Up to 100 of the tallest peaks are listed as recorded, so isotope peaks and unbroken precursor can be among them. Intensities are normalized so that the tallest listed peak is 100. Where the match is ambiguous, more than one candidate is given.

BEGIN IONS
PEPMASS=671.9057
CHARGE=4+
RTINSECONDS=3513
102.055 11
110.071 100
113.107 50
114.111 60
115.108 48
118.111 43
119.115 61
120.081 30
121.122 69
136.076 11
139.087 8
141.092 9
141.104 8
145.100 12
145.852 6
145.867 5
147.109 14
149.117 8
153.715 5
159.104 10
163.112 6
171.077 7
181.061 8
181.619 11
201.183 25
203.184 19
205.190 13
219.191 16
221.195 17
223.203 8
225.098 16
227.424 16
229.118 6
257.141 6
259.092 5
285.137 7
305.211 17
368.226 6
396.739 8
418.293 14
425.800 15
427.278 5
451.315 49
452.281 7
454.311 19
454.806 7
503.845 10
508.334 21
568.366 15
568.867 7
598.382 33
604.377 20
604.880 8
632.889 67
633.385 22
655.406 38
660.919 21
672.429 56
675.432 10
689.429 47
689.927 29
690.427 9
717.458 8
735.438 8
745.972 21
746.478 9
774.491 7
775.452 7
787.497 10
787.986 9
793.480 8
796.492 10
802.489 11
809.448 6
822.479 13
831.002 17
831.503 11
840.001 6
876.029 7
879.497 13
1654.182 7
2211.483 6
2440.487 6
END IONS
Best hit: [iTRAQ8plex]-LK[iTRAQ8plex]VE[Carbamidomethyl]ELITSAISHFK[iTRAQ8plex] - 0.60
Neutral mass: 2683.594 Da
Assigned peaks: y1 (451.315) | y2 (598.382) | y3 (735.438) | y3²⁺ (368.226) | y4 (822.479) | y11²⁺ (775.452) | b1 (418.293) | b2²⁺ (425.800) | b4²⁺ (568.366) | b5²⁺ (632.889) | b6²⁺ (689.429) | b7²⁺ (745.972) | b8²⁺ (796.492) | b9²⁺ (840.001) | b8-H2O²⁺ (787.497) | b8-NH3²⁺ (787.986) | b9-H2O²⁺ (831.002) | internal SH (225.098) | Imm-E (102.055) | Imm-H (110.071) | cleaved tag (305.211) | reporter ion (113.107) | reporter ion (114.111) | reporter ion (115.108) | reporter ion (118.111) | reporter ion (119.115) | reporter ion (121.122) | b4²⁺ 13C (568.867) | b5²⁺ 13C (633.385) | b6²⁺ 13C (689.927) | b6²⁺ 13C2 (690.427) | b7²⁺ 13C (746.478) | b9-H2O²⁺ 13C (831.503)

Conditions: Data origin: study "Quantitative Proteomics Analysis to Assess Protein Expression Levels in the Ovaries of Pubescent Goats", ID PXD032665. Species: Capra hircus. Recorded for this sample: strain: Anhui white goat; material: ovary; itraq mix: prepubertal and pubertal ovaries. The peptides result from digestion with trypsin. Acquisition was done on Q Exactive HF.